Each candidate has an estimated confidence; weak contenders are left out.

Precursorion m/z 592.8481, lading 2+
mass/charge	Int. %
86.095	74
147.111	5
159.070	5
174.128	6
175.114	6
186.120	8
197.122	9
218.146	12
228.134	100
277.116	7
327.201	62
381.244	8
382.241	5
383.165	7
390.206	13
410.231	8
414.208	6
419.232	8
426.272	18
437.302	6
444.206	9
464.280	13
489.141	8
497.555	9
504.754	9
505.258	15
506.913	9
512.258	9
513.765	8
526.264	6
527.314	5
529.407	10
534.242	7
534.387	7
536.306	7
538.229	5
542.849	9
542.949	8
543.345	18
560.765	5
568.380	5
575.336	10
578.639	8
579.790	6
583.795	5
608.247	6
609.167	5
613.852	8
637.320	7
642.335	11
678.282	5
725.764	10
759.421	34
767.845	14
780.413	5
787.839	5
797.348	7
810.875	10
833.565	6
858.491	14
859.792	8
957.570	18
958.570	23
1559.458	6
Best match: INVVTDPVVTK (confidence 99%)
PTMs: none
Molecular formula: C53H93N13O17
Source protein: Mitochondrial import inner membrane translocase subunit TIM44 (L484_005019, W9RRU8)
Position in protein: 276-286
Neutral mass: 1183.682 Da
Explained peaks:
- immonium L/I, 86.095
- y1, 147.111
- b2, 228.134
- b3, 327.201
- b4, 426.272
- b5, 527.314
- y10 2+, 536.306
- y5, 543.345
- b6, 642.335
- y7, 759.421
- y8, 858.491
- y9, 957.570

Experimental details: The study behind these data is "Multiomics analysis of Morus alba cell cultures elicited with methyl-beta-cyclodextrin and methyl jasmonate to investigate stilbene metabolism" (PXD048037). Sampled organism(s): Morus alba. Sample conditions: material: suspension culture cells; extract: total protein, phenol extraction, tryptic digest. The proteins underwent trypsin digestion. Instrument: 6550 iFunnel Q-TOF LC/MS; fragmentation: CID.